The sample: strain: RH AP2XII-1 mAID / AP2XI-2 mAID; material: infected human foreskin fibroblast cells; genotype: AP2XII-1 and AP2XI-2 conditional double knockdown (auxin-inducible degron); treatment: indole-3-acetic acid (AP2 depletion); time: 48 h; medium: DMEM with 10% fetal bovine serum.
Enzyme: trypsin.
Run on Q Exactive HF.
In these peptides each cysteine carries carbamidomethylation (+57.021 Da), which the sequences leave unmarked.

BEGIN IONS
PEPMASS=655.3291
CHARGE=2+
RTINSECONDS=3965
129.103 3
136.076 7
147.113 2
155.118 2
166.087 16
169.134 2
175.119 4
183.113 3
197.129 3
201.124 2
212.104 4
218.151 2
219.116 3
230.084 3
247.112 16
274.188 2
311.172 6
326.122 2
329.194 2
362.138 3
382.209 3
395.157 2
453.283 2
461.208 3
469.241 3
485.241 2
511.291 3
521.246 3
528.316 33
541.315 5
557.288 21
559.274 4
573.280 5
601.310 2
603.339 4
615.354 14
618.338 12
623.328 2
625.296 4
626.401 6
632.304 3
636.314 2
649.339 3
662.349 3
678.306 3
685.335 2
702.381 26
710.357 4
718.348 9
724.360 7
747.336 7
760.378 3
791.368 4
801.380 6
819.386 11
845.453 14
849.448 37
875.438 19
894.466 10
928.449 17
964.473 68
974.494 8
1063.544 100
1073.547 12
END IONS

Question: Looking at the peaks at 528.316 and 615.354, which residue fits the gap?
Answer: Gap: 87.038 | Match: serine (S) | Residue mass: 87.032

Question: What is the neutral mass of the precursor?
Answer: First m/z − 1.00728, then × 2: 1308.644 Da.

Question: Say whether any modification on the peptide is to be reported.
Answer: Yes, it is modified: oxidation on M2.

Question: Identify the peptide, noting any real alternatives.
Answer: VM[Oxidation]VDFSSPNVAK [0.99]

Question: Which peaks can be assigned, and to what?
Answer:
1063.544 y10
964.473 y9
849.448 y8
528.316 y5
702.381 y7
247.112 b2
615.354 y6
718.348 b7-64
311.172 int PNV
212.104 int PN
382.209 int PNVA
129.103 y1-18
183.113 b2-64
511.291 y5-17
219.116 a2
362.138 int M[Oxidation]VD
461.208 b4
623.328 p-64(2+)
147.113 y1
218.151 y2
201.124 y2-17

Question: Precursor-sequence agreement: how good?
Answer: The calculated m/z comes out at 655.3265, for an error of +4.0 ppm.

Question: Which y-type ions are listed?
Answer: y1, y2, y5, y6, y7, y8, y9 and y10.